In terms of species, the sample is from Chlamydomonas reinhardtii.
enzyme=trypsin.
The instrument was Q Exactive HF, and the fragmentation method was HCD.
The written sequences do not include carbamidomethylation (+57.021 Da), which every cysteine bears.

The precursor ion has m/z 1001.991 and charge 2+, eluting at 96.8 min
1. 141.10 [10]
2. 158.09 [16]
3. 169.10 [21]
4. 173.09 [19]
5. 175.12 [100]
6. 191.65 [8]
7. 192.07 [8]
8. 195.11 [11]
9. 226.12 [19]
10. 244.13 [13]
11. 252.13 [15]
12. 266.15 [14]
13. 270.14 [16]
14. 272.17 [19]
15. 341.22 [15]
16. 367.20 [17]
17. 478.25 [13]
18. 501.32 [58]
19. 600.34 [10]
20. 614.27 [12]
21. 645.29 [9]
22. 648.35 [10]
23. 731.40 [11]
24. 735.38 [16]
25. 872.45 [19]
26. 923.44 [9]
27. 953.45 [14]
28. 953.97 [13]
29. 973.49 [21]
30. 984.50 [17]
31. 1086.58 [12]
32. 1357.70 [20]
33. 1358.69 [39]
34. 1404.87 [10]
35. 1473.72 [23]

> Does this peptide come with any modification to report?
No, none.

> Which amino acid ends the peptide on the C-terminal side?
Arginine [R].

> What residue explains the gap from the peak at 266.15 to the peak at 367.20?
The peaks are 101.05 apart, matching threonine (T) with residue mass 101.05.

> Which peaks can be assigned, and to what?
y1	175.12
y4	478.25
y6	648.35
y7	735.38
y8	872.45
y9	973.49
y10	1086.58
y13	1358.69
y14	1473.72
y18²⁺	953.45
b2	195.11
b3	266.15
b4	367.20
b6	645.29
y1-NH3	158.09
internal PA-CO	141.10
internal PA	169.10
internal AT	173.09
internal PAT-H2O	252.13
internal PAT	270.14

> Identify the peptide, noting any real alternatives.
PPATYDGTNITHSAVATMR
How sure: almost certain, 99%

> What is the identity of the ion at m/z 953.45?
The signal at m/z 953.45 is annotated y18²⁺: the last 18 residues (PATYDGTNITHSAVATMR), charge 2+.

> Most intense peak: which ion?
The ion at m/z 175.12 is y1, corresponding to the last residue (R), charge 1+.

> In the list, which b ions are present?
b2, b3, b4 and b6.

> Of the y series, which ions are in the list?
y1, y4, y6, y7, y8, y9, y10, y13, y14 and y18.